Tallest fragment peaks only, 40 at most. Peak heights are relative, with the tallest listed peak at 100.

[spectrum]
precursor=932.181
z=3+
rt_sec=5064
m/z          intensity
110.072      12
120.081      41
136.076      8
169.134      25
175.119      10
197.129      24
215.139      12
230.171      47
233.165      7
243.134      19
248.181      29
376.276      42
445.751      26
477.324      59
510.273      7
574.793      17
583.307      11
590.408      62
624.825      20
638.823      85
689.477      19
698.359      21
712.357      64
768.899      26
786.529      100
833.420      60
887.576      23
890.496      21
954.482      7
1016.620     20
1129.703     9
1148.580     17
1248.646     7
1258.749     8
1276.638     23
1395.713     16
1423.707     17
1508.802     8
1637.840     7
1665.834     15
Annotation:
y1 +K(tmt)	376.276
y2 +T	477.324
y3 +L	590.408
y4 +V	689.477
y5 +P	786.529
y6 +T	887.576
y7 +E	1016.620
y8 +I	1129.703
y9 +E	1258.749
b5	890.496
b5(2+)	445.751
b6(2+) +E	510.273
b7 +E	1148.580
b7(2+)	574.793
b8 +Q	1276.638
b8(2+)	638.823
b9 +F	1423.707
b9(2+)	712.357
b10(2+) +I	768.899
b11 +E	1665.834
b11(2+)	833.420
b13(2+) +IE	954.482
a8	1248.646
a9	1395.713
a11	1637.840
int(PV-28)	169.134
int(PV)	197.129
int(LT)	215.139
int(LE)	243.134
imm(F)	120.081
tag ion	230.171
Match: (tmt)-RFLEDEEQFIEIETPVLTK(tmt)
Conf.: 0.99
Elemental formula: C122[13C]8H206N26[15N]2O39 | Bonds covered: 14 of 18 | Observed mass: 2793.521 Da

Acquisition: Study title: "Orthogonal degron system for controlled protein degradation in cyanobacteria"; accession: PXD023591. The biological material was derived from Synechococcus elongatus PCC 7942 = FACHB-805. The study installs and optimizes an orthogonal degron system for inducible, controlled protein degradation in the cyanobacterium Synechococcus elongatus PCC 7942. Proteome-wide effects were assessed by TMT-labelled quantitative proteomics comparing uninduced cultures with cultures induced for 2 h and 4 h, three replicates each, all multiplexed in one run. Sample details: strain: PCC 7942; method: TMT labelling, nanoLC-MS/MS Q Exactive HF-X, HCD DDA; mixed conditions: uninduced, 2 h induced, 4 h induced degron system (3 replicates each). The protein sample was treated with trypsin for digestion.